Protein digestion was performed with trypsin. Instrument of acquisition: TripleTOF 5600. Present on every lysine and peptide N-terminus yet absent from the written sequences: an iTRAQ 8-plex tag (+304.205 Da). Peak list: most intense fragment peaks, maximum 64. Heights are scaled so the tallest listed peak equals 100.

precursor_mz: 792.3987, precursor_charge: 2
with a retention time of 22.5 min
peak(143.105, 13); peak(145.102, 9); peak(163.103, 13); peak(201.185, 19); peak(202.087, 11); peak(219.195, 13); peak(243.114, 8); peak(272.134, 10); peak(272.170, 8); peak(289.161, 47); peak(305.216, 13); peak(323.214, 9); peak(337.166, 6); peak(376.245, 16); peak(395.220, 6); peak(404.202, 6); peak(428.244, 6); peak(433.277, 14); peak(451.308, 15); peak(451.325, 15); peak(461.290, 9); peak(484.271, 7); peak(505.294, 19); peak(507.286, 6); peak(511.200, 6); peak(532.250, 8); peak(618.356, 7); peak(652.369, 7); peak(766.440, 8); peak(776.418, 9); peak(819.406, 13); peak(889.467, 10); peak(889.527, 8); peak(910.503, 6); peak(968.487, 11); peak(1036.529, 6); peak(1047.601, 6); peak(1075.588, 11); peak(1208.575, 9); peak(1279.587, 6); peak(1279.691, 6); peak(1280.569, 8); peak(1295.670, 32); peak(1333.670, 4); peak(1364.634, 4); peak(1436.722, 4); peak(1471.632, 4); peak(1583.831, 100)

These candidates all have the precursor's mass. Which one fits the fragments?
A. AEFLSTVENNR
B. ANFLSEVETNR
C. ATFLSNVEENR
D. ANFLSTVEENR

Select A (AEFLSTVENNR). Match counts for b and y ions: 8 for A, 4 for B, 4 for C and 4 for D.

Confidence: 0.99
Annotation: 1583.831: parent | 289.161: y2 | 1295.670: b9 | 505.294: b2 | 376.245: b1 | 819.406: y7 | 272.134: y2-NH3 | 1208.575: y10 | 532.250: y4 | 652.369: b3